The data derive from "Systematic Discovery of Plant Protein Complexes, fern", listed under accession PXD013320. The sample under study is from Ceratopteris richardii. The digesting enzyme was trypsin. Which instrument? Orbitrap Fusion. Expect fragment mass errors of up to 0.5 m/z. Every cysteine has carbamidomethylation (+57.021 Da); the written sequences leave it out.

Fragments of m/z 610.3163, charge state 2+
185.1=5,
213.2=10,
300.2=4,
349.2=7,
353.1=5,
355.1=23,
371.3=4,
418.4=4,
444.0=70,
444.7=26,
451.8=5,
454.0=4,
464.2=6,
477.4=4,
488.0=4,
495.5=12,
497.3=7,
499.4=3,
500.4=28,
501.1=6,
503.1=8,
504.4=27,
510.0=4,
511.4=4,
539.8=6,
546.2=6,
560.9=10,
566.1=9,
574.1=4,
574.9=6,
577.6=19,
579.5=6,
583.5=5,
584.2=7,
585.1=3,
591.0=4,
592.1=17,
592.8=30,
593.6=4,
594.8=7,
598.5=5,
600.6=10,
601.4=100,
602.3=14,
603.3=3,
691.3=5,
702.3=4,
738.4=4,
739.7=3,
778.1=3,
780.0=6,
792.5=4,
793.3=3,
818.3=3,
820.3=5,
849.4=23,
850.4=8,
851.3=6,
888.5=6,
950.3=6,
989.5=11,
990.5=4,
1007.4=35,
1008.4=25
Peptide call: VIGTGTNLDSSR (0.99)
PTMs: none | Elemental formula: C49H86N16O20 | Monoisotopic mass: 1218.6204 Da | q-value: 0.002 | Order not fixed by the main ion series: S10-R12
Peak identities: 185.1 a2, 213.2 b2, 349.2 y3, 353.1 b4-H2O, 371.3 b4, 464.2 y4, 495.5 y10-H2O^2, 504.4 y10^2, 511.4 b6-H2O, 560.9 y11^2, 577.6 y5, 601.4 precursor-H2O^2, 691.3 y6, 738.4 b8-H2O, 792.5 y7, 849.4 y8, 850.4 y8+i, 950.3 y9, 989.5 y10-H2O, 1007.4 y10, 1008.4 y10+i